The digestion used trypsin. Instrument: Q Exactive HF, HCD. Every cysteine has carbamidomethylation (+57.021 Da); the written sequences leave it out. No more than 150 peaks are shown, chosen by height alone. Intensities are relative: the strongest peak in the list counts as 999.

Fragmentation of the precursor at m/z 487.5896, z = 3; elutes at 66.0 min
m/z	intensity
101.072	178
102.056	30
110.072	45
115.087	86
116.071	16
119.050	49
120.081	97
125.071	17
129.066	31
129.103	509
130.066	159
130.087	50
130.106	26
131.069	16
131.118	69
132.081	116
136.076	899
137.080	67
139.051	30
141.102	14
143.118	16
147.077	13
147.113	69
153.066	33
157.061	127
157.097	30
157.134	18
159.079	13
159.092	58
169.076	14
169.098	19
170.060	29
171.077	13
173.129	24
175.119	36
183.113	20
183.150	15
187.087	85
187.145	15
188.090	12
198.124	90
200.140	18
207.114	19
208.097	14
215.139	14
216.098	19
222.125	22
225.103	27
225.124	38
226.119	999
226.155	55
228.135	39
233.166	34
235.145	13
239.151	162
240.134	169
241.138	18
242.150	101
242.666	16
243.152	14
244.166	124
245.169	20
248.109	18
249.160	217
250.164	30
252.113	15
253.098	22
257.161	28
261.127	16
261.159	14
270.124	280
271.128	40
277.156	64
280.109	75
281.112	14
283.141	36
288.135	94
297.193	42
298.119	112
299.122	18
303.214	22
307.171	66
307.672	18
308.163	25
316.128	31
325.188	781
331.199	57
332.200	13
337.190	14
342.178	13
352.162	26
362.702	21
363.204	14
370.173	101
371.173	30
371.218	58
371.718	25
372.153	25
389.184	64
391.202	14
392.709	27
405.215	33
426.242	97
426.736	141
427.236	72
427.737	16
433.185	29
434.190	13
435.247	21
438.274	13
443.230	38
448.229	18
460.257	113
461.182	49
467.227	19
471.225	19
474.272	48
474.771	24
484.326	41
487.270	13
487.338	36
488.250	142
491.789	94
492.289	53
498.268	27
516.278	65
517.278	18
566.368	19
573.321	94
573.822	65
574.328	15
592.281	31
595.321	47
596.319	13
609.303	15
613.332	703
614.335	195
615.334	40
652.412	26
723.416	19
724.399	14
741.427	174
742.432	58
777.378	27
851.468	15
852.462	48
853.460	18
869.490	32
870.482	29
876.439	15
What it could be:
- EWYLQKPGQSPK - 99%
PTMs: none
Elemental formula: C68H101N17O19
Calculated mass: 1459.7460 Da
Share of listed intensity explained: 48%
Peptide ends: one end was not made by the enzyme
Stretches of unproven order: E1-W2, G8-Q9
What each peak is:
- 101.072: Q immonium
- 102.056: a1
- 129.103: y1-H2O
- 130.087: y1-NH3
- 130.106: y1-H2O M+1
- 136.076: Y immonium
- 137.080: Y immonium M+1
- 147.113: y1
- 157.097: y3-H2O^2
- 159.092: W immonium
- 226.155: y2-H2O
- 244.166: y2
- 245.169: y2 M+1
- 283.141: internal-PGQ
- 288.135: a2
- 298.119: b2-H2O
- 299.122: b2-H2O M+1
- 307.171: y6^2
- 307.672: y6^2 M+1
- 316.128: b2
- 331.199: y3
- 332.200: y3 M+1
- 362.702: y7-NH3^2
- 363.204: y7-NH3^2 M+1
- 370.173: internal-PGQS
- 371.173: internal-PGQS M+1
- 371.218: y7^2
- 371.718: y7^2 M+1
- 405.215: internal-YLQ
- 426.242: y8-H2O^2
- 426.736: y8-NH3^2
- 427.236: y8-NH3^2 M+1
- 427.737: y8-NH3^2 M+2
- 435.247: y8^2
- 461.182: b3-H2O
- 467.227: internal-PGQSP
- 491.789: y9^2
- 492.289: y9^2 M+1
- 498.268: y5-H2O
- 516.278: y5
- 517.278: y5 M+1
- 573.321: y10^2
- 573.822: y10^2 M+1
- 574.328: y10^2 M+2
- 592.281: b4
- 595.321: y6-H2O
- 596.319: y6-H2O M+1
- 609.303: b10^2
- 613.332: y6
- 614.335: y6 M+1
- 615.334: y6 M+2
- 723.416: y7-H2O
- 724.399: y7-NH3
- 741.427: y7
- 742.432: y7 M+1
- 851.468: y8-H2O
- 852.462: y8-NH3
- 853.460: y8-NH3 M+1
- 869.490: y8